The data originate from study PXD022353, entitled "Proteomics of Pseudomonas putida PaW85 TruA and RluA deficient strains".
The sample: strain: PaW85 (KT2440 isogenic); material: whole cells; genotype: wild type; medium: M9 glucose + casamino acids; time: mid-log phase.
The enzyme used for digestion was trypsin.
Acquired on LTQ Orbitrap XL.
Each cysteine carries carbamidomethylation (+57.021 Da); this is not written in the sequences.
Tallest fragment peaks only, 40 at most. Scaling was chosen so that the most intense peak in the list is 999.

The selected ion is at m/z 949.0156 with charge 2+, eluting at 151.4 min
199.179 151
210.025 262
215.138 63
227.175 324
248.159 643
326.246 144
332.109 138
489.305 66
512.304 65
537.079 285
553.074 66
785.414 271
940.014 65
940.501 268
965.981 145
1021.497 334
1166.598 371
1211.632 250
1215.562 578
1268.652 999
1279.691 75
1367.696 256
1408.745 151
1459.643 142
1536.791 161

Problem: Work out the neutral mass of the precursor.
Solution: Subtract 1.00728 from the m/z and multiply the result by 2: 1896.017 Da.

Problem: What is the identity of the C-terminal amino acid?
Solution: It is lysine (K).

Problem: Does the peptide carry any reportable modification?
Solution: No.

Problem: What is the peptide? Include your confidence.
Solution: LTLTTVGHDEVIEQITK, 99%

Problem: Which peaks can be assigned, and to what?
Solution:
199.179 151 none
210.025 262 none
215.138 63 b2
227.175 324 none
248.159 643 y2
326.246 144 none
332.109 138 none
489.305 66 y4
512.304 65 b5-H2O
537.079 285 none
553.074 66 none
785.414 271 y14 2+
940.014 65 parent-H2O 2+
940.501 268 parent-NH3 2+
965.981 145 none
1021.497 334 none
1166.598 371 b11
1211.632 250 y10
1215.562 578 none
1268.652 999 y11
1279.691 75 b12
1367.696 256 y12
1408.745 151 b13
1459.643 142 none
1536.791 161 b14

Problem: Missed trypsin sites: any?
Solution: None present.

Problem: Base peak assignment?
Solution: The ion observed at m/z 1268.652 is y11. It represents the last 11 residues (GHDEVIEQITK), charge 1+.

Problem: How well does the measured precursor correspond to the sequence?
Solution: The theoretical value, m/z 949.0175, yields a relative error of -2.0 ppm.